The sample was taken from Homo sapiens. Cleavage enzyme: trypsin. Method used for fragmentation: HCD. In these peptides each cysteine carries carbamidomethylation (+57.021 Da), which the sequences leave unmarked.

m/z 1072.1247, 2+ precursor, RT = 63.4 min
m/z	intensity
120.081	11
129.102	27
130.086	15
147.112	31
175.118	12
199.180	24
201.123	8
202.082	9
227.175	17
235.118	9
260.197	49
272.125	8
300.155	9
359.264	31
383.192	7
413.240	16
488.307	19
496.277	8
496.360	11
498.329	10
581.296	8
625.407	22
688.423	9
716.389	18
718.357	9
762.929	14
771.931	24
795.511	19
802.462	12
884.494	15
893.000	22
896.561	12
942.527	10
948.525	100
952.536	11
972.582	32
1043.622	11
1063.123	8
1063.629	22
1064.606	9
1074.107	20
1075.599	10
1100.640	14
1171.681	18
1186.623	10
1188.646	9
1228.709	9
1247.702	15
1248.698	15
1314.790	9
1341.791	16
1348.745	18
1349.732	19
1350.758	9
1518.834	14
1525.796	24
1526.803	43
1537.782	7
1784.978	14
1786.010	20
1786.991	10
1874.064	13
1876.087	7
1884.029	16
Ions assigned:
147.112  y1 +K
260.197  y2 +L
359.264  y3 +V
488.307  y4 +E
688.423  y6 +SL
802.462  y7 +N
972.582  y9 +GL
1100.640  y10 +Q
1247.702  y11 +F
1348.745  y12 +T
1518.834  y14 +GL
1874.064  y17 +LIE
496.360  b4
625.407  b5 +E
795.511  b7 +GL
896.561  b8 +T
1043.622  b9 +F
1171.681  b10 +Q
1228.709  b11 +G
1341.791  b12 +L
771.931  b14(2+) +NS
1784.978  b16 +LE
893.000  b16(2+)
1884.029  b17 +V
942.527  b17(2+)
129.102  y1-H2O
130.086  y1-NH3
762.929  b14-H2O(2+)
884.494  b16-NH3(2+)
1063.123  p-H2O(2+)
1063.629  p-NH3(2+)
199.180  int LI-CO
201.123  int SL
202.082  int NS
227.175  int LI
300.155  int IEG
413.240  int LIEG
120.081  imm(F)
1248.698  y11 iso1
Best candidate: IRLIEGLTFQGLNSLEVLK, secure, 99%
Modified residues: none
Formula: C98H167N25O28
Calculated mass: 2142.2412 Da
Precursor mass error: -3.0 ppm
Bond coverage: 15 of 18
Protein's organism: Homo sapiens